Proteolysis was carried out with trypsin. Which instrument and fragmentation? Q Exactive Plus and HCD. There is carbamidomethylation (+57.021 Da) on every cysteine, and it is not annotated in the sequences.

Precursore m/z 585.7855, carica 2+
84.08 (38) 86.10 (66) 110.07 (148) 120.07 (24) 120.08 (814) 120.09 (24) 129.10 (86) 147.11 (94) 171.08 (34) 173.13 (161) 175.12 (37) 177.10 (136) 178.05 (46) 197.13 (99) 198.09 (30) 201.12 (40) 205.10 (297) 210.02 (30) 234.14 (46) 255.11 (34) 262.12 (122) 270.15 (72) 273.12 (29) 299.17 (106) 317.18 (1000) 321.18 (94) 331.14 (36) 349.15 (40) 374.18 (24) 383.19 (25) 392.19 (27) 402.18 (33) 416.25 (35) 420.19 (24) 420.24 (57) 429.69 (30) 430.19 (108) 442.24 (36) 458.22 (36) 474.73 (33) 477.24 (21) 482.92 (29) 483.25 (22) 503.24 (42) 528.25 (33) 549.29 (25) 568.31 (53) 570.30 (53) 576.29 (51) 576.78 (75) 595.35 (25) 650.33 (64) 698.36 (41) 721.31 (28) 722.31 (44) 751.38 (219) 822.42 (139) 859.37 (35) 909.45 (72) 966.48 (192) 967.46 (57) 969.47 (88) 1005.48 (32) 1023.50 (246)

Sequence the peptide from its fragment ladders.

For the precursor at m/z 585.7855 in charge state 2+, the neutral mass is 1169.556 Da.

y ions in order from the C-terminus, measured from water plus a proton (19.018):
y1 147.11: +128.09 = K
y2 234.14: +87.03 = S
y3 321.18: +87.04 = S
y4 420.24: +99.06 = V
y5 549.29: +129.05 = E
y6 650.33: +101.04 = T
y7 751.38: +101.05 = T
y8 822.42: +71.04 = A
y9 909.45: +87.03 = S
y10 966.48: +57.03 = G
y11 1023.50: +57.02 = G
Spacing between the final y ion and MH+: 147.06 = F

From the N-terminus, the b series, with one proton (1.007) as its origin:
b2 205.10: +204.09 = a gap, perhaps F + G
b3 262.12: +57.02 = G
b4 349.15: +87.03 = S
b5 420.19: +71.04 = A

FGGSATTEVSSK, calculated mass 1169.556 Da, is the peptide that was matched.

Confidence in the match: 99%
Fragment ions:
mz,ion
84.08,K-NH3 immonium
120.08,F immonium
129.10,y1-H2O
147.11,y1
177.10,a2
205.10,b2
234.14,y2
262.12,b3
273.12,internal-GGSA
321.18,y3
331.14,b4-H2O
349.15,b4
392.19,a5
402.18,b5-H2O
420.19,b5
420.24,y4
474.73,y10-H2O²⁺
549.29,y5
576.78,precursor-H2O²⁺
650.33,y6
751.38,y7
822.42,y8
909.45,y9
966.48,y10
1005.48,y11-H2O
1023.50,y11